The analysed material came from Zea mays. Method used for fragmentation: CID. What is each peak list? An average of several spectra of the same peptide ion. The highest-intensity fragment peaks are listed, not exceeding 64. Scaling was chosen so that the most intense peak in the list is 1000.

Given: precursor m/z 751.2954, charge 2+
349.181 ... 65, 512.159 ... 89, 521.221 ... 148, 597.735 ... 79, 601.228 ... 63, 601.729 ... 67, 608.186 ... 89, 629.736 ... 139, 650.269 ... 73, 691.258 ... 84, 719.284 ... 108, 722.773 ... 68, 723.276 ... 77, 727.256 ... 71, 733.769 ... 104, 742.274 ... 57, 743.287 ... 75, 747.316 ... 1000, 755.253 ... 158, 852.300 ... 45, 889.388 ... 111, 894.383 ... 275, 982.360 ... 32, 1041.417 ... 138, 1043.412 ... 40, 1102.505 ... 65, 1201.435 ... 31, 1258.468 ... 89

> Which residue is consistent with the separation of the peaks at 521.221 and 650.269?
Delta = 129.048; match: glutamate (E) (residue mass 129.043).

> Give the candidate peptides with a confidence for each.
GWGC[Carbamidomethyl]M[Oxidation]FPEGDSSR 99%

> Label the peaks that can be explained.
349.18,y3
512.16,int(GC[Carbamidomethyl]M[Oxidation]F)
521.22,y5
597.74,y11-CH4SO++
601.23,y10++
601.73,y10++ isotope
608.19,b5
629.74,y11++
650.27,y6
691.26,b6-CH4SO
719.28,prec-CH4SO++
722.77,y12++
723.28,y12++ isotope
727.26,a6
742.27,prec-H2O++
747.32,y7
755.25,b6
852.30,b7
894.38,y8
1041.42,y9
1201.44,y10
1258.47,y11

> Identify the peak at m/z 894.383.
The ion observed at m/z 894.383 is y8. It represents the last 8 residues (FPEGDSSR), charge 1+.

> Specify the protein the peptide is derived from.
Methylenetetrahydrofolate reductase (NADH) 1 (Q9SE94), residues 550 to 562.

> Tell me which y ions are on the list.
y3, y5, y6, y7, y8, y9, y10, y11 and y12.